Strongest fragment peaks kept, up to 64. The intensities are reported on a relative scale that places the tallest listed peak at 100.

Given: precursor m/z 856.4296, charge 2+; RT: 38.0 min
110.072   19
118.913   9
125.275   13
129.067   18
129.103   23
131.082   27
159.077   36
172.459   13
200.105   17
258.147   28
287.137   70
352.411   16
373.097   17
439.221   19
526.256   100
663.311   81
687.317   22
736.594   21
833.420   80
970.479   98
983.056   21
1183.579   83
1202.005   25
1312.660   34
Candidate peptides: {"SAQIEGGVHGLHSYEK": 0.99}
Modifications: none | Molecular formula: C74H114N22O25 | Calculated mass: 1710.8325 Da | Share of listed intensity explained: 67% | Backbone bonds with an ion: 7 of 15 | Source protein: Inosine-5'-monophosphate dehydrogenase 1 (IMPDH1, P20839) | Taxon: Homo sapiens | Observed mass: 1710.845 Da | Residues whose order the peaks leave open: S1-A2, I4-V8, G10-L11, Y14-K16
Fragment annotation:
  526.256 y4
  970.479 y8
  663.311 y5
  833.420 y7
  287.137 b3
  159.077 b2
  258.147 y2-H2O
  131.082 a2
  129.103 y1-H2O
  110.072 imm(H)
  439.221 y3
  200.105 internal-AQ

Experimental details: The sample was sourced from Homo sapiens. Fragmentation = HCD.